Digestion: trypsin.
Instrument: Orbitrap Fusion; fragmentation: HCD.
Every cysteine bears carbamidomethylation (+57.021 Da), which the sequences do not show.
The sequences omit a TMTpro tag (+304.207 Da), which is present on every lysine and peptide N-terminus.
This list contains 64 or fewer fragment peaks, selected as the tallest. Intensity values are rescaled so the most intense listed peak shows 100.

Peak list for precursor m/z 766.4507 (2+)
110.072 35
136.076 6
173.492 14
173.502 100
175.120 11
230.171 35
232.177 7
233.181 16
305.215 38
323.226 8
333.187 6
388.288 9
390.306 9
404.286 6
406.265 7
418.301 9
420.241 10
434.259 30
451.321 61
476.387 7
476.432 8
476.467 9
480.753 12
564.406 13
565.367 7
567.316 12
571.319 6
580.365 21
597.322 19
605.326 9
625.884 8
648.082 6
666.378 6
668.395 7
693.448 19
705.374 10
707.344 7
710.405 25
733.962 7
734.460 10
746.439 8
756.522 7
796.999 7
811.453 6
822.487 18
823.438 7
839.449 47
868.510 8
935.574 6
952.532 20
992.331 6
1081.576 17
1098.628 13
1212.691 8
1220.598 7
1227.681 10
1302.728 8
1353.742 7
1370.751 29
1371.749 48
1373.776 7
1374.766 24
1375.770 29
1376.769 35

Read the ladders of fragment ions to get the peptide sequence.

The neutral mass calculated from the precursor m/z 766.4507 and charge 2+ is 1530.887 Da.

y ladder from the C-terminus, baseline water + proton = 19.018:
y1 451.321: +432.303 = K(+304.21)
y2 580.365: +129.044 = E
y3 693.448: +113.083 = L/I
y4 822.487: +129.039 = E
y5 935.574: +113.087 = L/I
The gap from the last y ion to the whole peptide (MH+) is 596.32, which corresponds to a gap (could be E + Y, after taking off the terminal +304.21, in either order)

The b series goes from the N-terminus, and its starting value is a proton (1.007):
b1 434.259: +433.252 = E with the terminal +304.21
b2 597.322: +163.063 = Y
b3 710.405: +113.083 = L/I
b4 839.449: +129.044 = E
b5 952.532: +113.083 = L/I
b6 1081.576: +129.044 = E
From the final b ion to the full peptide (MH+, water subtracted): 432.31 = K(+304.21)

The peptide matched here is EYLELEK; its mass is calculated as 1530.879 Da. These steps cannot tell L from I.

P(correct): 0.99
Peak annotations:
m/z 136.076: imm(Y)
m/z 305.215: intact tag
m/z 406.265: a1
m/z 434.259: b1
m/z 451.321: y1
m/z 580.365: y2
m/z 597.322: b2
m/z 693.448: y3
m/z 710.405: b3
m/z 811.453: a4
m/z 822.487: y4
m/z 839.449: b4
m/z 935.574: y5
m/z 952.532: b5
m/z 1081.576: b6